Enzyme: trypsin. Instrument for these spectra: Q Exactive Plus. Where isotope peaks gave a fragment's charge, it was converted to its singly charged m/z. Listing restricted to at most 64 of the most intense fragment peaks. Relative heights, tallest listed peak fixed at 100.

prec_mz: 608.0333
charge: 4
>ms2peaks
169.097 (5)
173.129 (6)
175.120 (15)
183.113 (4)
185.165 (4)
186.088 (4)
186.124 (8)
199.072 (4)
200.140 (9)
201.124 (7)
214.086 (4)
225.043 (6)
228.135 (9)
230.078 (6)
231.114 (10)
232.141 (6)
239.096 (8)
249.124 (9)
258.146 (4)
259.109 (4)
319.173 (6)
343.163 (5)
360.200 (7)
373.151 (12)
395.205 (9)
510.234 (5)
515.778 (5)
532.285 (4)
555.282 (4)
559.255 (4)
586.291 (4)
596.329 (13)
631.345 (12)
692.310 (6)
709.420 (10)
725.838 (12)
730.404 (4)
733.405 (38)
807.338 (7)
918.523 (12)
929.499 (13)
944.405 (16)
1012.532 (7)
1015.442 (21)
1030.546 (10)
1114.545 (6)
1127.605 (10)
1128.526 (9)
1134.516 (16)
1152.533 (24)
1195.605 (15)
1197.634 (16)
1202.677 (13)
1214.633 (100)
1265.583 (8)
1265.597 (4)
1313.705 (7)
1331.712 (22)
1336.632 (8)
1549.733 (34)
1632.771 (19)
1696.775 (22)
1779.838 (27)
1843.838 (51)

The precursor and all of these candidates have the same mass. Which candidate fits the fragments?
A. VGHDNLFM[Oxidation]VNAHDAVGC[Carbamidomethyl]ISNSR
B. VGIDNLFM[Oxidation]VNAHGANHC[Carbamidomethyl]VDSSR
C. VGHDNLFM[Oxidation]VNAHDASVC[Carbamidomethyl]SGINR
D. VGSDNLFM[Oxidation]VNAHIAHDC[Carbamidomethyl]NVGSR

Best fit: D
Matched b and y fragment ions: 1 for A, 1 for B, 1 for C and 15 for D.

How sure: 99%
Assigned peaks: 175.12 (y1) | 319.17 (y3) | 532.29 (y5) | 692.31 (y6) | 807.34 (y7) | 944.41 (y8) | 1015.44 (y9) | 1128.53 (y10) | 1265.58 (y11) | 1336.63 (y12) | 725.84 (y13++) | 1549.73 (y14) | 1696.78 (y15) | 1843.84 (y16) | 586.29 (b6) | 1632.77 (y15-CH4SO) | 1779.84 (y16-CH4SO) | 343.16 (int DNL)